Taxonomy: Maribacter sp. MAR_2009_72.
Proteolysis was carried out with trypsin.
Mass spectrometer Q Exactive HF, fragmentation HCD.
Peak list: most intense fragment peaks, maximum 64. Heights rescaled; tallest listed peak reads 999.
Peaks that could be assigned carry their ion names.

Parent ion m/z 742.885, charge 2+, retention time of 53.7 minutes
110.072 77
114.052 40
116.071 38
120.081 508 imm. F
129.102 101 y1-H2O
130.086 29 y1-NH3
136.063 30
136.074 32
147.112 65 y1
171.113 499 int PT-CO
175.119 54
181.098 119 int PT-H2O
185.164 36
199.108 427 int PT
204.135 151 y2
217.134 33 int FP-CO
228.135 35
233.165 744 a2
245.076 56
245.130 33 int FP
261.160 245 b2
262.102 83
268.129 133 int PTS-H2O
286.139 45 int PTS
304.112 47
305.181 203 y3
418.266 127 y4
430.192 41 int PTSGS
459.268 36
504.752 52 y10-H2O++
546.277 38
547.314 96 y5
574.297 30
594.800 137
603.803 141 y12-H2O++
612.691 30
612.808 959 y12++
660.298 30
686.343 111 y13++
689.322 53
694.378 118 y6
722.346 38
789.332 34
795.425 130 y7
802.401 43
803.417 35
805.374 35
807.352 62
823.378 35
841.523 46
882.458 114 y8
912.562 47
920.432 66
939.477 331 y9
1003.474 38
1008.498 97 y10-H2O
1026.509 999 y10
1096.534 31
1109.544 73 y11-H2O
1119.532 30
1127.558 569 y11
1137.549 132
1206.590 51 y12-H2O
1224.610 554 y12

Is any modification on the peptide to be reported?
No.

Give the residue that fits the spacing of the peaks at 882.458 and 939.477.
A gap of 57.019 fits glycine (G), residue mass 57.021.

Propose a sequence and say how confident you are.
IFPTSGSTFELTGK
Certainty: 99%

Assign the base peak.
m/z 1026.509 is identified as y10, representing the last 10 residues (SGSTFELTGK), charge 1+.